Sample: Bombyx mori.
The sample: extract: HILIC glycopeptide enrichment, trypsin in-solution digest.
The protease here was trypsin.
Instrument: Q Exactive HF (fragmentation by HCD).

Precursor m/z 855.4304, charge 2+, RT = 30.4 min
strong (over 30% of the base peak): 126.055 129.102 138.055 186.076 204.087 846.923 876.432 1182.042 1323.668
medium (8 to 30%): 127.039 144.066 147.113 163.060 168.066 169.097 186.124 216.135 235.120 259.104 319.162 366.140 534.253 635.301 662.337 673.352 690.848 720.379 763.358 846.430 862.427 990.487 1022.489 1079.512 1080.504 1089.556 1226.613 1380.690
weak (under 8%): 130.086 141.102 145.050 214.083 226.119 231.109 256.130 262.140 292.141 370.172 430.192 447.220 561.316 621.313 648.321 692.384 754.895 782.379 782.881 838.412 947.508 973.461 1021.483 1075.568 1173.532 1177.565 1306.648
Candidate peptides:
* [Carbamidomethyl]-NSKPHVQVQTSQGDK (65%)
* anything else (35%)
Observed mass: 1708.846 Da
Assignments:
- 129.102: y1-H2O
- 1323.668: y12
- 846.923: prec-NH3++
- 990.487: y9
- 319.162: y3
- 1089.556: y10
- 259.104: b2
- 635.301: y6
- 534.253: y5
- 763.358: y7
- 147.113: y1
- 862.427: y8
- 846.430: prec-H2O++
- 662.337: y12++
- 1226.613: y11
- 720.379: b6
- 973.461: y9-NH3
- 1306.648: y12-NH3
- 370.172: b3-NH3
- 262.140: y2
- 947.508: b8
- 1075.568: b9
- 130.086: y1-NH3
- 621.313: b5
- 231.109: a2
- 782.881: b14++ isotope
- 447.220: y4
- 782.379: b14++
- 561.316: int PHVQV
- 430.192: y4-NH3
- 692.384: a6